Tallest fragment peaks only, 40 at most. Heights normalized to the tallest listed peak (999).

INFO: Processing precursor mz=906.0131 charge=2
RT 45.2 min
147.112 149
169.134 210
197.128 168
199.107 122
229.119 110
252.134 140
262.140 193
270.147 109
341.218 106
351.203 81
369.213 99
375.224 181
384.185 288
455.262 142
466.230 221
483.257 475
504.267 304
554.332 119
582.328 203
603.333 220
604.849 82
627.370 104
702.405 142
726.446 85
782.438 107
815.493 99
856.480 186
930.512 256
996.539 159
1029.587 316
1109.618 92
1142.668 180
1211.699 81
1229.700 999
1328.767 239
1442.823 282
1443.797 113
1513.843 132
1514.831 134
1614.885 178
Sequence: VPTANVSLVDLVVELDK
P(correct): 99%
PTMs: none; Formula: C81H139N19O27; Error: +1.6 ppm; Bond coverage: 16 of 16; Observed mass: 1810.012 Da; Order taken from the database: none
Peak assignments:
147.112 149 = y1
169.134 210 = a2
197.128 168 = b2
199.107 122 = internal PT
229.119 110 = internal DL
252.134 140 = internal PTA-H2O
262.140 193 = y2
270.147 109 = internal PTA
341.218 106 = a4
351.203 81 = b4-H2O
369.213 99 = b4
375.224 181 = y3
384.185 288 = internal PTAN
455.262 142 = a5
466.230 221 = b5-NH3
483.257 475 = b5
504.267 304 = y4
554.332 119 = a6
582.328 203 = b6
603.333 220 = y5
604.849 82 = ?
627.370 104 = ?
702.405 142 = y6
726.446 85 = ?
782.438 107 = b8
815.493 99 = y7
856.480 186 = y16++
930.512 256 = y8
996.539 159 = b10
1029.587 316 = y9
1109.618 92 = b11
1142.668 180 = y10
1211.699 81 = y11-H2O
1229.700 999 = y11
1328.767 239 = y12
1442.823 282 = y13
1443.797 113 = ?
1513.843 132 = y14
1514.831 134 = ?
1614.885 178 = y15

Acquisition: Peptides were produced with trypsin as the protease. Fragmentation by HCD; spectra measured on Q Exactive HF.